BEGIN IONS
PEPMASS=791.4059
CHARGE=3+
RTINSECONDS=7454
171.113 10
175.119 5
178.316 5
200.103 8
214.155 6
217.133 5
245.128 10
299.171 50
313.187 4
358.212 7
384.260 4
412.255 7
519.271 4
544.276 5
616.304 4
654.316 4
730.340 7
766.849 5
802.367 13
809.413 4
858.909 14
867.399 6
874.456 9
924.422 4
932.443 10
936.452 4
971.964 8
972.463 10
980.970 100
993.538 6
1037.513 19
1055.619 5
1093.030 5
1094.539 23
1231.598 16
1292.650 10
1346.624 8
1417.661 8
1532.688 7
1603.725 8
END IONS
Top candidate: VAQLPFIADADHGYGNALNVMR
Conf.: fairly high, 90%
Modifications: none; Molecular formula: C105H162N30O31S; Calculated mass: 2371.1743 Da; Mass error: +9.1 ppm; Backbone bonds with an ion: 15 of 21; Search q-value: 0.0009; Neutral mass: 2371.196 Da; Residues whose order the peaks leave open: V1-A2, G15-L18, N19-M21
Fragment ions:
ion	m/z
b2	171.113
y1	175.119
int. AQ	200.103
int. PF-CO	217.133
int. PF	245.128
b3	299.171
int. AQL	313.187
int. LPF	358.212
a4	384.260
b4	412.255
y4	519.271
int. PFIAD	544.276
y11++	616.304
y14++	766.849
y15++	802.367
y16++	858.909
y8	874.456
y17++	932.443
y18-H2O++	971.964
y18-NH3++	972.463
y18++	980.970
y9	1037.513
y20-NH3++	1093.030
y10	1094.539
y11	1231.598
y12	1346.624
y13	1417.661
y14	1532.688
y15	1603.725

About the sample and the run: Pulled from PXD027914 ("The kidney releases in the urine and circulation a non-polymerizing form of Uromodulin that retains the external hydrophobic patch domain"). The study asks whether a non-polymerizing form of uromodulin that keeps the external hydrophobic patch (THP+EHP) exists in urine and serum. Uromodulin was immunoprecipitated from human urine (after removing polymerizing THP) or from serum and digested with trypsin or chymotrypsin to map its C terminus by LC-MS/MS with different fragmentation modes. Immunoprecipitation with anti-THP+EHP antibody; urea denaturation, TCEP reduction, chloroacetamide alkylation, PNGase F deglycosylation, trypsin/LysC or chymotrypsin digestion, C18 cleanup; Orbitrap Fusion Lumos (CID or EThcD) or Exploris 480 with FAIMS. Digestion was done with trypsin. Fragmentation was done with HCD.